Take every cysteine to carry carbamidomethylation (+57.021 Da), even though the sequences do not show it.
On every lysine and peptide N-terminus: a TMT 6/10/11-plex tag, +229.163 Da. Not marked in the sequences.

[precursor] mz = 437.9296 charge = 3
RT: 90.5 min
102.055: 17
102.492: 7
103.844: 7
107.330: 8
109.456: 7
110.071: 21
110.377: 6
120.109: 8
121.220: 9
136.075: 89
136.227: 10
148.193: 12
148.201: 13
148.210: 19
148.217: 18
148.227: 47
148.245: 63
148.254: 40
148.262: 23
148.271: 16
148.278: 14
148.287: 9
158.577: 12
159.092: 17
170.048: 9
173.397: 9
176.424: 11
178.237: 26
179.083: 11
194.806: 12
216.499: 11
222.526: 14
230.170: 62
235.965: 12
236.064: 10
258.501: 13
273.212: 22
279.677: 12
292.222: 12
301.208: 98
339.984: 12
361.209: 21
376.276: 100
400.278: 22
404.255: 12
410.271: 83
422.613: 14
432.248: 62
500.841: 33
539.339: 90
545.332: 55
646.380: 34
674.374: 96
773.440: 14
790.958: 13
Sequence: MALEVYK (confidence 0.98)
Formula: C55[13C]8H104N10[15N]2O15S
Monoisotopic mass: 1310.7674 Da
Precursor error: -0.3 ppm
Backbone bonds with an ion: 6 of 6
Protein match: Sushi domain-containing protein (GM2A, A0ABI7W880)
Position in protein: 171-177
Species: Felis catus
Observed mass: 1310.767 Da
Identified fragments: 376.276 y1, 539.339 y2, 361.209 b1, 432.248 b2, 545.332 b3, 674.374 b4, 773.440 b5, 404.255 a2, 646.380 a4, 102.055 immonium E, 136.075 immonium Y, 230.170 cleaved tag

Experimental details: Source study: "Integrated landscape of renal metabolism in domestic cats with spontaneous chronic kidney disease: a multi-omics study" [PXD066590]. Sampled organism(s): Felis catus. The sample: material: kidney medulla. Protease used: trypsin. Acquired on Orbitrap Fusion Lumos.